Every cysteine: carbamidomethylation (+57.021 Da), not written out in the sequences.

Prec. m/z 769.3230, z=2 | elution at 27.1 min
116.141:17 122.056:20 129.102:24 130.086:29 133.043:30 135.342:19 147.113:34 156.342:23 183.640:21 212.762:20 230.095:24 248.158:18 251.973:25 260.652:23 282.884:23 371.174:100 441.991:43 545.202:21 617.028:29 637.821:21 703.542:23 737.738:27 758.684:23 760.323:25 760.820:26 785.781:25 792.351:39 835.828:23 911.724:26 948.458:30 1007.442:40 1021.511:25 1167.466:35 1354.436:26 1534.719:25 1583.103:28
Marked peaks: 147.113 y1, 248.158 y2, 792.351 y7, 1007.442 y9, 1167.466 y10, 371.174 b3, 129.102 y1-H2O, 130.086 y1-NH3, 133.043 a1, 230.095 a2, 760.323 precursor-H2O++, 760.820 precursor-NH3++, 545.202 PTCGE internal
Potential peptides: {"CPLCTNPTCGETK": 0.90}
Modified residues: only the fixed ones; Chemical formula: C60H100N18O23S3; Monoisotopic mass: 1536.6371 Da; Precursor mass error: -3.7 ppm; Explained intensity: 44%; Backbone bonds with an ion: 5 of 12; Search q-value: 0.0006; Protein match: Ferrochelatase (FECH, A0A671UZC8); Protein positions: 425-437; Species: Sparus aurata

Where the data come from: This one is from Sparus aurata. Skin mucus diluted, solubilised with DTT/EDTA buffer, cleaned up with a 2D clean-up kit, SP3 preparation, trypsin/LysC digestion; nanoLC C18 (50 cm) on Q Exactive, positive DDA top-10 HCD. Conditions of this sample: material: skin mucus; treatment: hypoxia. Enzyme used for proteolysis: trypsin. Measurements were performed with Q Exactive as the instrument.